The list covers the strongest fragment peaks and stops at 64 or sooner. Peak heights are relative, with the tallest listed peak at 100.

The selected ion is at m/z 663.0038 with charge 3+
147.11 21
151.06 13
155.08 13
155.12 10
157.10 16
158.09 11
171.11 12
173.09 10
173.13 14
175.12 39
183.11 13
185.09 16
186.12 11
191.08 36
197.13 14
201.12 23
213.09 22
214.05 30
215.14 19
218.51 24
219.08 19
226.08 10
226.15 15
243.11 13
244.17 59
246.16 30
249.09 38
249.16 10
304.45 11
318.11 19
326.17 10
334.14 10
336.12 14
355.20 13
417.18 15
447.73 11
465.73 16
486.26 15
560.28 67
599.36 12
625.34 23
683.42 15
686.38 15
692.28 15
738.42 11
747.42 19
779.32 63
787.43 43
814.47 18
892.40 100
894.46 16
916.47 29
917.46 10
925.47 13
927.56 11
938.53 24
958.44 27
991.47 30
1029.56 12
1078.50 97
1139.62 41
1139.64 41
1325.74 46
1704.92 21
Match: M[Oxidation]AEM[Oxidation]RPPLIETSINQPK
Chance of being right: 99%
Also possible: n/a
Modifications: oxidation on M1 and oxidation on M4 | Elemental formula: C84H143N23O28S2 | Error: -0.9 ppm | Share of listed intensity explained: 23% | Backbone bonds with an ion: 8 of 16 | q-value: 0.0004 | Organism: Homo sapiens | Order taken from the database: M1-A2, E3-L8, S12-I13, N14-Q15
Explained peaks: 147.11 = y(1), 155.08 = b(2)-CH4SO, 191.08 = a(2), 219.08 = b(2), 226.15 = y(2)-H2O, 244.17 = y(2), 355.20 = y(3)-NH3, 486.26 = y(4), 686.38 = y(6), 738.42 = y(13)-NH3²⁺, 787.43 = y(7), 916.47 = y(8), 958.44 = b(8), 1029.56 = y(9), 1704.92 = y(15)-CH4SO

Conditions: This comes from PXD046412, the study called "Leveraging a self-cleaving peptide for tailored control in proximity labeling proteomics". Source organism: Homo sapiens. Sample details: material: cells; extract: streptavidin pull-down of biotinylated proteins. Proteins were digested with trypsin. These spectra were measured on Q Exactive HF. Fragment m/z values are singly charged equivalents where a charge could be assigned, and as recorded otherwise.